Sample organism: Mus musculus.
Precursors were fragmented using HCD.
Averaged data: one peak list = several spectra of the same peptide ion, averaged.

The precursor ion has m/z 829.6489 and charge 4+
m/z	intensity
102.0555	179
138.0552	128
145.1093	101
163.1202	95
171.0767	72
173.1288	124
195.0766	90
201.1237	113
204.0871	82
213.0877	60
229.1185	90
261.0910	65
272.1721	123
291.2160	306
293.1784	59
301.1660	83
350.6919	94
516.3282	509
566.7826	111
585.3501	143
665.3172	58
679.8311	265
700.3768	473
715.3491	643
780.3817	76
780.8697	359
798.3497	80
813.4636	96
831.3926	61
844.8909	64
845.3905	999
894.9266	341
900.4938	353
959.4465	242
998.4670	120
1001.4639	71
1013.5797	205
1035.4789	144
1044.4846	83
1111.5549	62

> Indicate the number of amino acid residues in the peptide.
25 residues in total.

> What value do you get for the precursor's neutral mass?
3314.566 Da, which is the difference m/z − 1.00728 multiplied by 4.

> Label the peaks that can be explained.
845.3905: b12++; 715.3491: b10++; 516.3282: y3; 700.3768: y5-H3PO4; 780.8697: b11++; 900.4938: y7-H3PO4; 894.9266: b13++; 291.2160: y1; 679.8311: b9++; 959.4465: b14++; 1013.5797: y8-H3PO4; 102.0555: immonium E; 1035.4789: y17-NH3++; 585.3501: y4-H3PO4; 173.1288: int. IS-CO; 998.4670: y7; 201.1237: int. IS; 566.7826: b7++; 145.1093: intact tag; 813.4636: y6-H3PO4; 350.6919: y5-H3PO4++; 229.1185: int. EV; 1044.4846: b16-H2O++; 798.3497: y5; 1001.4639: b15-NH3++; 261.0910: int. ME; 1111.5549: y8; 293.1784: y4-H3PO4++; 665.3172: y4-H2O

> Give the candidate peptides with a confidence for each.
[iTRAQ4plex]-EAPK[iTRAQ4plex]EEC[Carbamidomethyl]PEAMEVETSVISIDS[Phospho]PQK[iTRAQ4plex]
Assignment confidence: confident, 99%

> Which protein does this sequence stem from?
TP53-binding protein 1 (Tp53bp1, P70399), residues 698 to 722.

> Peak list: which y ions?
y1, y3, y5, y7 and y8.

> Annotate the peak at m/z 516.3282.
That's y3 at m/z 516.3282, in other words the last 3 residues (PQK), charge 1+.